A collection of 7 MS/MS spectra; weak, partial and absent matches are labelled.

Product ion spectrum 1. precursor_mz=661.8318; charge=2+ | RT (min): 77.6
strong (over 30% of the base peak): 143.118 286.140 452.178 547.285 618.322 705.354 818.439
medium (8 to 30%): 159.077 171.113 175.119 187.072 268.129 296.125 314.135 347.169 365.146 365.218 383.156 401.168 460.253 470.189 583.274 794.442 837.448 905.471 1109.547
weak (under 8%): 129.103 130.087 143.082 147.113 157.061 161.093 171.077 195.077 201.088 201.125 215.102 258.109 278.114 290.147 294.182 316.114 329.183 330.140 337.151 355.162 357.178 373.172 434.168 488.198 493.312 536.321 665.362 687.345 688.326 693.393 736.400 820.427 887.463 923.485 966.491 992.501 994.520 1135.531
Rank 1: QTTSSLSASLGDR
Match confidence: very high
Modified residues: none | Matched intensity: 47% | Peptide ends: one end was not made by the enzyme | Residues the ladder does not order: Q1-T3, L6-S7
Fragment annotation: 175.12 = y(1) | 290.15 = y(2) | 347.17 = y(3) | 460.25 = y(4) | 547.29 = y(5) | 618.32 = y(6) | 818.44 = y(8) | 905.47 = y(9) | 992.50 = y(10) | 330.14 = y(3)-NH3 | 687.35 = y(7)-H2O | 887.46 = y(9)-H2O | 314.14 = b(3)-NH3 | 401.17 = b(4)-NH3 | 488.20 = b(5)-NH3 | 143.12 = int. LG-CO | 159.08 = int. SA | 171.11 = int. LG | 201.13 = int. SL | 286.14 = int. LGD | 329.18 = int. ASLG | 373.17 = int. SLGD

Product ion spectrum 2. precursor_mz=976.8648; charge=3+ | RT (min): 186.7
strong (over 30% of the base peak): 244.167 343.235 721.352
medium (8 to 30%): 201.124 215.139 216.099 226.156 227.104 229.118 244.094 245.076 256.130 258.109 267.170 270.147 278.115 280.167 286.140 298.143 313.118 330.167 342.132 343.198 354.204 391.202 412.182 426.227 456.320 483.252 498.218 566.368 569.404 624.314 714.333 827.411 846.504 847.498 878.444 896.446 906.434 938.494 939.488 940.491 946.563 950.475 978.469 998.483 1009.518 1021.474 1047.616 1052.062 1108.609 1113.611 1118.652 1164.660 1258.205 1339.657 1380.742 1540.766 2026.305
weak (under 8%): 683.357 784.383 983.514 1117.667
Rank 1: AVDQSVLLMRPEAELSAATVYN[Deamidated]LLPVK
Match confidence: high
Modified residues: deamidation on N22 | Matched intensity: 34% | From protein: Alpha-2-macroglobulin (A2M, Q7SIH1) | Residues the ladder does not order: A1-D3, S5-L7, M9-R10, P11-A17, Y21-N22, P25-K27
Fragment annotation: 343.24 = y(3) | 456.32 = y(4) | 569.40 = y(5) | 847.50 = y(7) | 946.56 = y(8) | 1047.62 = y(9) | 1118.65 = y(10) | 1052.06 = y(19) 2+ | 1108.61 = y(20) 2+ | 1258.21 = y(23) 2+ | 286.14 = b(3) | 1113.61 = b(10) | 940.49 = b(9)-NH3 | 983.51 = b(19)-NH3 2+ | 298.14 = int. PEA | 330.17 = int. ELS | 343.20 = int. LSAA

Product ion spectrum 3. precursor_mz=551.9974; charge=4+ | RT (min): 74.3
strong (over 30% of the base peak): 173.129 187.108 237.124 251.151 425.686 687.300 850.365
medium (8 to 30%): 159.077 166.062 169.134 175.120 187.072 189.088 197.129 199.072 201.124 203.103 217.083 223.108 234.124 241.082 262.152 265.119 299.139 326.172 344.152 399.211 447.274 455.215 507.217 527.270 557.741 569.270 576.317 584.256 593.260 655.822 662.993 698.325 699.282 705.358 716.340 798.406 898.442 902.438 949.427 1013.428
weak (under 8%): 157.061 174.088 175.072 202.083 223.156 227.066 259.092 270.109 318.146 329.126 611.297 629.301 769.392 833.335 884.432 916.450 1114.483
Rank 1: IHPVEEEDAATYYC[Carbamidomethyl]QHSR
Match confidence: very high
Modified residues: carbamidomethylation on C14 | Matched intensity: 44% | Peptide ends: one end was not made by the enzyme | Residues the ladder does not order: I1-H2, P3-V4, E7-D8
Fragment annotation: 175.12 = y(1) | 262.15 = y(2) | 399.21 = y(3) | 527.27 = y(4) | 687.30 = y(5) | 344.15 = y(5) 2+ | 850.37 = y(6) | 425.69 = y(6) 2+ | 1013.43 = y(7) | 507.22 = y(7) 2+ | 1114.48 = y(8) | 557.74 = y(8) 2+ | 593.26 = y(9) 2+ | 251.15 = b(2) | 447.27 = b(4) | 576.32 = b(5) | 705.36 = b(6) | 949.43 = b(8) | 833.34 = y(6)-NH3 | 584.26 = y(9)-H2O 2+ | 223.16 = a(2) | 326.17 = int. PVE | 455.22 = int. PVEE | 699.28 = int. PVEEED

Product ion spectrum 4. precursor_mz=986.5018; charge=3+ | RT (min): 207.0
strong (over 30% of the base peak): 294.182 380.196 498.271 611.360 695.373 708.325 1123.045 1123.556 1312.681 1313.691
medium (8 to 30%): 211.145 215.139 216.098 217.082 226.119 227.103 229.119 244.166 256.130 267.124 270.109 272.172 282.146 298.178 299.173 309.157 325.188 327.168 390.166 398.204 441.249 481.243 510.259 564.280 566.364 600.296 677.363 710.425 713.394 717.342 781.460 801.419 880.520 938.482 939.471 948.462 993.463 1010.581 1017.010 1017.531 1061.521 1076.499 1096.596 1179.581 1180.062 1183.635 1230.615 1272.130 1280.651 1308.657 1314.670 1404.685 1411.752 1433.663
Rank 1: TGPAATTLPDGAAAESLVESSEVAVIGFFK with a sodium ion in place of a proton (+21.982 Da); the site is not settled
Match confidence: high
From protein: Protein disulfide-isomerase (P4HB, P07237)
Fragment annotation: 294.18 = y(2) | 441.25 = y(3) | 498.27 = y(4) | 611.36 = y(5) | 710.43 = y(6) | 781.46 = y(7) | 880.52 = y(8) | 1096.60 = y(10) | 1183.64 = y(11) | 1312.68 = y(12) | 1411.75 = y(13) | 1017.01 = y(20) 2+ | 1123.05 = y(22) 2+ | 1179.58 = y(23) 2+ | 1280.65 = y(25) 2+ | 256.13 = b(3) | 327.17 = b(4) | 398.20 = b(5) | 600.30 = b(7) | 713.39 = b(8) | 1433.66 = b(16) | 1272.13 = y(25)-NH3 2+ | 309.16 = b(4)-H2O | 380.20 = b(5)-H2O | 481.24 = b(6)-H2O | 695.37 = b(8)-H2O | 299.17 = a(4) | 211.15 = int. LP | 215.14 = int. TL | 217.08 = int. ES | 226.12 = int. GPA | 229.12 = int. VE | 270.11 = int. PDG | 1123.56 = y(22) 2+ 13C | 1313.69 = y(12) 13C

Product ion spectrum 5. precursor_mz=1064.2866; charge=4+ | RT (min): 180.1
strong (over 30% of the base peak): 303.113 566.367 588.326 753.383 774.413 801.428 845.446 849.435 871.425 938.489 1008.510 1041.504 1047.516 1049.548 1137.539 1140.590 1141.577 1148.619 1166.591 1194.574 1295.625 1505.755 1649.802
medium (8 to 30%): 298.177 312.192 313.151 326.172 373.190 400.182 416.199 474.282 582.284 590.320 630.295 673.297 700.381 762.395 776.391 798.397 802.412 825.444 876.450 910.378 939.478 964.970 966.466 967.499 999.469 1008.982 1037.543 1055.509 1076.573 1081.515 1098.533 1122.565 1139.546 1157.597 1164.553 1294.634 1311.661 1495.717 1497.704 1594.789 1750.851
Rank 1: SEVQLQESGPSLVKPSQTLSLTCSVTGDSITSGYWNWIR
Match confidence: low
Fragment annotation: 474.28 = y(3) | 588.33 = y(4) | 774.41 = y(5) | 1081.52 = y(8) | 1497.70 = y(12) | 1294.63 = y(23) 2+ | 967.50 = y(26) 3+ | 1055.51 = b(10) | 1164.55 = y(9)-H2O | 939.48 = b(18)-H2O 2+

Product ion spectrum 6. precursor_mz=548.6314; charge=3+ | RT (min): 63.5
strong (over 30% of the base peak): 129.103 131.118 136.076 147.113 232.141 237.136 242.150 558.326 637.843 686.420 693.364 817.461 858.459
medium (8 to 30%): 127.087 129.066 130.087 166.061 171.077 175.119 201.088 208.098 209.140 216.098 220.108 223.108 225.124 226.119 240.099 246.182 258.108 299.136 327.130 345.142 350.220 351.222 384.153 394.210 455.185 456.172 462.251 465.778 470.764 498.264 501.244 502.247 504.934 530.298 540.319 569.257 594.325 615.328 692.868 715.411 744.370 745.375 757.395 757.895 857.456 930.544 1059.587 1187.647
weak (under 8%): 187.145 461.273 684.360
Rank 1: LQQSGAELMKPGASVK
Match confidence: very high
Modified residues: none | Matched intensity: 49% | Peptide ends: one end was not made by the enzyme | Residues the ladder does not order: L1-Q2, G5-A6, G12-S14
Fragment annotation: 147.11 = y(1) | 246.18 = y(2) | 461.27 = y(5) | 558.33 = y(6) | 686.42 = y(7) | 817.46 = y(8) | 930.54 = y(9) | 465.78 = y(9) 2+ | 1059.59 = y(10) | 530.30 = y(10) 2+ | 1187.65 = y(12) | 594.33 = y(12) 2+ | 637.84 = y(13) 2+ | 242.15 = b(2) | 129.10 = y(1)-H2O | 130.09 = y(1)-NH3 | 540.32 = y(6)-H2O | 692.87 = y(14)-H2O 2+ | 693.36 = y(14)-NH3 2+ | 757.40 = y(15)-NH3 2+ | 225.12 = b(2)-NH3 | 216.10 = int. SGA | 226.12 = int. PGA | 240.10 = int. GAE-H2O | 258.11 = int. GAE | 345.14 = int. SGAE | 757.90 = y(15)-NH3 2+ 13C

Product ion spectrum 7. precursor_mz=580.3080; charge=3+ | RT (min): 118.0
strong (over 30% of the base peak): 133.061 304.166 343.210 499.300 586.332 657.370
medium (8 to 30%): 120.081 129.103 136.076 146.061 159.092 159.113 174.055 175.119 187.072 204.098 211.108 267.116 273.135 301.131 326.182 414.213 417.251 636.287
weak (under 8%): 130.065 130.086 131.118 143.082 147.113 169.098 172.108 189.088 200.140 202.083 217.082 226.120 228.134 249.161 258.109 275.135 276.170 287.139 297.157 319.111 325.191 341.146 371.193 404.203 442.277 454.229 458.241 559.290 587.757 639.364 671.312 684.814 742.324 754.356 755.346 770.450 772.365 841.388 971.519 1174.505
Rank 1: LW[Trp->Kynurenin]IYSTSNLASGVPAR
Match confidence: high
Modified residues: oxidation to kynurenine on W2 | Matched intensity: 52% | Residues the ladder does not order: L1-W2, Y4-T6, S7-N8, P14-A15
Fragment annotation: 175.12 = y(1) | 343.21 = y(3) | 172.11 = y(3) 2+ | 442.28 = y(4) | 499.30 = y(5) | 586.33 = y(6) | 657.37 = y(7) | 770.45 = y(8) | 971.52 = y(10) | 304.17 = b(2) | 417.25 = b(3) | 326.18 = y(3)-NH3 | 639.36 = y(7)-H2O | 276.17 = a(2) | 169.10 = int. PA | 189.09 = int. ST | 200.14 = int. NL-CO | 202.08 = int. SN | 228.13 = int. NL | 136.08 = imm. Y | 159.09 = imm. W

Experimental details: Digestion enzyme: trypsin. Measured on Q Exactive HF (HCD).